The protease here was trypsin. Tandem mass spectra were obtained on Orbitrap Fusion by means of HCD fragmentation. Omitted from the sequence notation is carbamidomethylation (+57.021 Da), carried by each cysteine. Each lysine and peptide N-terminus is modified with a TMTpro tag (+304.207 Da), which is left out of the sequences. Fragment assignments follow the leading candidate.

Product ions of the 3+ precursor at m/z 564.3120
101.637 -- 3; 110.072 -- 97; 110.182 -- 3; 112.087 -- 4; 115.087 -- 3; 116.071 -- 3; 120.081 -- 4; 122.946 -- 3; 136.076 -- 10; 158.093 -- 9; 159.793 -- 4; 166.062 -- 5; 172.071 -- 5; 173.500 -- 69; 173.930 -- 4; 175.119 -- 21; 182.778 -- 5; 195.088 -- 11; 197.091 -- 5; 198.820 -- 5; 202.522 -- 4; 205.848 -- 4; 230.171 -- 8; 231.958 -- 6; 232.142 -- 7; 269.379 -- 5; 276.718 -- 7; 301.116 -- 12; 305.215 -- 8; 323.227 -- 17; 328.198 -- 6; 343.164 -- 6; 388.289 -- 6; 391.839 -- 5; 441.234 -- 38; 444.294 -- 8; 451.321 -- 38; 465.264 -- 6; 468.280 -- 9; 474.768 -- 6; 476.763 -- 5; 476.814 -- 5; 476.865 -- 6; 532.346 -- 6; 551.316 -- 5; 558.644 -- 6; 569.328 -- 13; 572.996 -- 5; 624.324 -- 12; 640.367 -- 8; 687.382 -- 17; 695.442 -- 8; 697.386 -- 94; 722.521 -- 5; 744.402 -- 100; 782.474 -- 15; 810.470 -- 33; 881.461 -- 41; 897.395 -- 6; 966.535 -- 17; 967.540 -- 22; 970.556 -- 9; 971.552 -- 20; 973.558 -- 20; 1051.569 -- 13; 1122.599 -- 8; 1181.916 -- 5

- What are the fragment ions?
  175.119 (y1); 232.142 (y2); 444.294 (y4); 687.382 (y6); 744.402 (y7); 881.461 (y8); 441.234 (y8++); 1051.569 (y10); 1122.599 (y11); 468.280 (b1); 569.328 (b2); 640.367 (b3); 697.386 (b4); 810.470 (b5); 624.324 (b9++); 158.093 (y1-NH3); 328.198 (y3-NH3); 551.316 (b2-H2O); 465.264 (b6-H2O++); 782.474 (a5); 172.071 (internal-GN); 195.088 (internal-HG); 301.116 (internal-GNE); 343.164 (internal-NEV); 110.072 (Imm-H); 112.087 (Imm-R-NH3); 136.076 (Imm-Y); 305.215 (tag ion)

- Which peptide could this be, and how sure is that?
  * YTAGIHGNEVLGR 0.99

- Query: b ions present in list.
  b1, b2, b3, b4, b5 and b9.

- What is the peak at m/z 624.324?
  What appears at m/z 624.324 is b9++, namely the first 9 residues (YTAGIHGNE), charge 2+.

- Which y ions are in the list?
  y1, y2, y4, y6, y7, y8, y10 and y11.

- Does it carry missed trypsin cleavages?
  No missed cleavages.